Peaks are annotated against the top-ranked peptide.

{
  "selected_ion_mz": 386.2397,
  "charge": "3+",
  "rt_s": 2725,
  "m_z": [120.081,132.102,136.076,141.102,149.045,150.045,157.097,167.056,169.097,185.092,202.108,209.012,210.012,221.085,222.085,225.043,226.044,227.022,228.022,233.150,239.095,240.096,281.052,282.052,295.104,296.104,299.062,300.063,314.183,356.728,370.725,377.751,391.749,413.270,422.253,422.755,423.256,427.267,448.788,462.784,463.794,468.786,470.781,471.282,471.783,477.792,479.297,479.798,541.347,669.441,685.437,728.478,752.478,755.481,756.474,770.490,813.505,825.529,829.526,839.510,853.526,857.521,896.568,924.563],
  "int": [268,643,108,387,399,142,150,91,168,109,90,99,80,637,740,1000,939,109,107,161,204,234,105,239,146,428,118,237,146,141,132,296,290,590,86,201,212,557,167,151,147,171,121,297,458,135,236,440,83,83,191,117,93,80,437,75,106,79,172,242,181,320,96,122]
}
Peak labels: 132.102 [y1], 233.150 [y2], 169.097 [b2], 314.183 [b6++], 370.725 [b7++], 853.526 [b8], 427.267 [b8++], 924.563 [b9], 462.784 [b9++], 755.481 [y7-H2O], 141.102 [a2], 825.529 [a8], 896.568 [a9]
Matches:
1) APSKSRLLATL (very strong)
Mods: none
Monoisotopic mass: 1155.6976 Da
Error: -0.2 ppm
Matched intensity: 19%
Bonds covered: 6 of 10
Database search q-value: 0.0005
Neutral mass: 1155.697 Da
Order taken from the database: A1-P2, S3-R6

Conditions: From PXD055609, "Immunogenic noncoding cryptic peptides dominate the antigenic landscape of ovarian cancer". Sample species: Homo sapiens. Experimental condition: clinical group: metastatic ovarian cancer; extract: HLA class I immunopeptidome. Digestion: none; peptides measured without protease treatment. Run on Orbitrap Eclipse, fragmented with HCD.